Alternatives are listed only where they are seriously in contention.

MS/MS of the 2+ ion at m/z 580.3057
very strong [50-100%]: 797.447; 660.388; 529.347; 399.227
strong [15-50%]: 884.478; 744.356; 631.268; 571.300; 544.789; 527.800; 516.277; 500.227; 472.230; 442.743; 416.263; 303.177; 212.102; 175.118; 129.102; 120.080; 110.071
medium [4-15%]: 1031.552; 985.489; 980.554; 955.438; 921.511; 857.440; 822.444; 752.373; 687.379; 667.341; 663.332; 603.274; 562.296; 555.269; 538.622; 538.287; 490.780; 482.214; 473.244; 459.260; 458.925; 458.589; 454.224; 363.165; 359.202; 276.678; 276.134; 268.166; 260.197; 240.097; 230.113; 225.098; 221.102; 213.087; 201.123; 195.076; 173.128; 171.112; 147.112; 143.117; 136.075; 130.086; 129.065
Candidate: AGFSHMLIQR, probability 99%
Modifications: none | Theoretical neutral mass: 1158.5968 Da | Error: +0.0 ppm | Explained intensity: 68% | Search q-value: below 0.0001 | Observed mass: 1158.597 Da
What each peak is: 110.071 -> imm. H, 120.080 -> imm. F, 129.065 -> b2+, 175.118 -> y1+, 225.098 -> int(SH), 276.134 -> b3+, 303.177 -> y2+, 363.165 -> b4+, 399.227 -> y6++, 416.263 -> y3+, 442.743 -> y7++, 472.230 -> a5+, 482.214 -> b5-H2O+, 500.227 -> b5+, 516.277 -> y8++, 529.347 -> y4+, 544.789 -> y9++, 571.300 -> p-H2O++, 603.274 -> a6+, 631.268 -> b6+, 660.388 -> y5+, 744.356 -> b7+, 797.447 -> y6+, 857.440 -> b8+, 884.478 -> y7+, 985.489 -> b9+, 1031.552 -> y8+

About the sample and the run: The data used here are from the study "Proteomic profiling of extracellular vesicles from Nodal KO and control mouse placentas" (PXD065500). Taxon: Mus musculus. Cleavage enzyme: trypsin. Measured on Orbitrap Fusion.